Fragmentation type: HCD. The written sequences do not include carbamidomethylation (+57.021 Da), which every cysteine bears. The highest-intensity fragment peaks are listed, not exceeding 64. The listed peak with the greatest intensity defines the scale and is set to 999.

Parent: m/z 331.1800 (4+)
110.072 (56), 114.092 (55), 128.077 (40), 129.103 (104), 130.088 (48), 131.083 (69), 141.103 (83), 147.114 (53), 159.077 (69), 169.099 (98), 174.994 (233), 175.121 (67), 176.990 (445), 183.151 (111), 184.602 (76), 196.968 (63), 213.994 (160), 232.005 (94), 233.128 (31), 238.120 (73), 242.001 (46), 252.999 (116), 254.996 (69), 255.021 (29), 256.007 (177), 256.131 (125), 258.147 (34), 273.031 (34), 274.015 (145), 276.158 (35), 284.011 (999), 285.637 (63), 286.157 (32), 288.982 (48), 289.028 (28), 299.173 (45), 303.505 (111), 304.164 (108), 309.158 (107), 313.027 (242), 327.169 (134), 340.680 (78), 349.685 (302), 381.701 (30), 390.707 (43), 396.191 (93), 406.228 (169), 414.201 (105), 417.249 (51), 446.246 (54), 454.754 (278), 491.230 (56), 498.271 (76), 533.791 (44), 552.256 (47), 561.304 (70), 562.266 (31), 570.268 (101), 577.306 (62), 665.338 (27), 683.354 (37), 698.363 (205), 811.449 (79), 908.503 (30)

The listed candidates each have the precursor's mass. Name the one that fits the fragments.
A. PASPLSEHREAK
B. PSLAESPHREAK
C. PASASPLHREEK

Answer: C
The matched b and y ions number 5 for A, 1 for B and 17 for C.

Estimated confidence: confident
Peak annotations: y1 +K at 147.114, y2 +E at 276.158, y4 +RE at 561.304, y5 +H at 698.363, y5(2+) at 349.685, y6 +L at 811.449, y6(2+) at 406.228, y7 +P at 908.503, y7(2+) at 454.754, y7(3+) at 303.505, y8(2+) +S at 498.271, y9(2+) +A at 533.791, y10(2+) +S at 577.306, b2 +PA at 169.099, b3 +S at 256.131, b4 +A at 327.169, b5 +S at 414.201, y1-H2O at 129.103, y1-NH3 at 130.088, y2-H2O at 258.147, y5-H2O(2+) at 340.680, y7-NH3(2+) at 446.246, b3-H2O at 238.120, b4-H2O at 309.158, b5-H2O at 396.191, a2 at 141.103, a4 at 299.173, HREE internal at 552.256, Imm-H at 110.072